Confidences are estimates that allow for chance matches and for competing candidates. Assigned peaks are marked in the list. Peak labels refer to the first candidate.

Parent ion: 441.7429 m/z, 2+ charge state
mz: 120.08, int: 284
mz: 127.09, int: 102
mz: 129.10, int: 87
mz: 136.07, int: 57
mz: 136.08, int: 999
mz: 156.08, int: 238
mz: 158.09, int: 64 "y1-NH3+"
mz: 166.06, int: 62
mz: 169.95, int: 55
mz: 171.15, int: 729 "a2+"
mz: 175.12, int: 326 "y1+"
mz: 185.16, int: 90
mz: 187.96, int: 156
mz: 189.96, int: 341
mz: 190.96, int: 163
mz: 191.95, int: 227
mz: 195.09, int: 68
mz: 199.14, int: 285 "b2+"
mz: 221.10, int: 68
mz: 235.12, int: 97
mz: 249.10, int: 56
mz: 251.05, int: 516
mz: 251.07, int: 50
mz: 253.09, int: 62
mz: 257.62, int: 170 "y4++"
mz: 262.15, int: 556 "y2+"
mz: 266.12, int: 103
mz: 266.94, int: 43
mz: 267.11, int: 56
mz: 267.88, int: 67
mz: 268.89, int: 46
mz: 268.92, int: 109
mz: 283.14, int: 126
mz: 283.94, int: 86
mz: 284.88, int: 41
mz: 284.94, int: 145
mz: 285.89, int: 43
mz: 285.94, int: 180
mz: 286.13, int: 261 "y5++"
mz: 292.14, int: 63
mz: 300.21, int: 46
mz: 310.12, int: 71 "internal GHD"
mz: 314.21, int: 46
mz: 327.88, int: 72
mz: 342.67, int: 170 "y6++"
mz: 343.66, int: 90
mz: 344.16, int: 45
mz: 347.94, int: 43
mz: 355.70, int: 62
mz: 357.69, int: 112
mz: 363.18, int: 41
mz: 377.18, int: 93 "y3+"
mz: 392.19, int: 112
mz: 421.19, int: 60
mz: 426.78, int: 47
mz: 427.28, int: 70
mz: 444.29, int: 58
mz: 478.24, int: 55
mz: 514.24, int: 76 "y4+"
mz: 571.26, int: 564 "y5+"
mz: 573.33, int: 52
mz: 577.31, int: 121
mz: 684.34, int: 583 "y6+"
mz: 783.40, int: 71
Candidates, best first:
- VVIGHDSR [0.99]
Elemental formula: C37H63N13O12 | Calculated monoisotopic mass: 881.4719 Da | Mass error: -0.8 ppm | Matched intensity: 39% | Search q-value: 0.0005 | Taxon: Salpingoeca rosetta

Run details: The sample was digested using trypsin.